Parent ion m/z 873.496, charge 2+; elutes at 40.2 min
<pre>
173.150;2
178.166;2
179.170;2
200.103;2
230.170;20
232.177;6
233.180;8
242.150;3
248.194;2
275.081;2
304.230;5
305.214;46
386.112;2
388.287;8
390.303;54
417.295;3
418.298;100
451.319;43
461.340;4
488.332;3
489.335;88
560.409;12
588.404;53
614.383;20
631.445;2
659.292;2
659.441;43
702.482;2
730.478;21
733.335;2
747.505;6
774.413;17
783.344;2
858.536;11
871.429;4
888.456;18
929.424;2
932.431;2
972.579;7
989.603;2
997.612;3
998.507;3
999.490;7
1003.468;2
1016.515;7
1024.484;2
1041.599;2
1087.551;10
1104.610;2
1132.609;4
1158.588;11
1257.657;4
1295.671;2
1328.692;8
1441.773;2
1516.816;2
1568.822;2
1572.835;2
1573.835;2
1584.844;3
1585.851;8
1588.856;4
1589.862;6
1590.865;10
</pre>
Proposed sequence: [TMTpro]-IAVAAQNC[Carbamidomethyl]YK[TMTpro]
Est. probability: 99%
Mods: a TMTpro tag on the N-terminus, carbamidomethylation on C8 and a TMTpro tag on K10 | Formula: C65[13C]14H130N16[15N]4O21S | Cleavages seen: 9 of 9 | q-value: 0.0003 | Residues the ladder does not order: none
Fragment matches: 451.319 is y1; 614.383 is y2; 774.413 is y3; 888.456 is y4; 1016.515 is y5; 1087.551 is y6; 1158.588 is y7; 1257.657 is y8; 1328.692 is y9; 418.298 is b1; 489.335 is b2; 588.404 is b3; 659.441 is b4; 730.478 is b5; 858.536 is b6; 972.579 is b7; 1132.609 is b8; 1295.671 is b9; 871.429 is y4-NH3; 999.490 is y5-NH3; 390.303 is a1; 461.340 is a2; 560.409 is a3; 631.445 is a4; 702.482 is a5; 1104.610 is a8; 200.103 is internal AQ; 242.150 is internal AVA; 275.081 is internal NC[Carbamidomethyl]; 305.214 is cleaved tag

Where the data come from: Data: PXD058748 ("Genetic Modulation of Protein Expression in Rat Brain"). Origin (species): Rattus norvegicus. The protease here was trypsin. Mass spectrometer Orbitrap Fusion, fragmentation HCD.